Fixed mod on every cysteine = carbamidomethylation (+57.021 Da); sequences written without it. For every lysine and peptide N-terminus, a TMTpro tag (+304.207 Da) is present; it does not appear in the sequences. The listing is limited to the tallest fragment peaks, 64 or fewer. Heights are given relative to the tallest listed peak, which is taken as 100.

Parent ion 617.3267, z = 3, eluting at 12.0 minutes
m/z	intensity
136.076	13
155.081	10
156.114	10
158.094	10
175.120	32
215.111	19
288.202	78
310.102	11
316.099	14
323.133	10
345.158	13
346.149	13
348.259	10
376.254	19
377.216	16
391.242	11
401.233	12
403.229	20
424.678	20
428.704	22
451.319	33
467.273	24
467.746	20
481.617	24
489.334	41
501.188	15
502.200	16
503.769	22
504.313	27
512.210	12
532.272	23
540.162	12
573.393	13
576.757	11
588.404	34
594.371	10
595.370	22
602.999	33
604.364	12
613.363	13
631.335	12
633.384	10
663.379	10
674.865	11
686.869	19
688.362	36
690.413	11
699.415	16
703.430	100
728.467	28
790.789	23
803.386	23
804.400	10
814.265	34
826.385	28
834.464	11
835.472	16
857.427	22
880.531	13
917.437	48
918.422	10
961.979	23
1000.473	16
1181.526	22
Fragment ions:
y1	175.12
y2	288.20
y3	403.23
y4	532.27
y5	631.34
y6	688.36
y7	803.39
y8	917.44
b1	376.25
b2	489.33
b3	588.40
b4	703.43
b5	834.46
y1-NH3	158.09
a1	348.26
internal-MVN	345.16
Top hit: ALVDMVNDGVEDLR [99%]
Share of listed intensity explained: 38% | Backbone bonds with an ion: 13 of 13 | Species: Homo sapiens | Specificity: one end was not made by the enzyme | Order not fixed by the main ion series: none

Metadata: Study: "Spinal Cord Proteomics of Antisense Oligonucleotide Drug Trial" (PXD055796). This one is from Homo sapiens. The digesting enzyme was trypsin. How were the spectra acquired? On Orbitrap Astral, using HCD.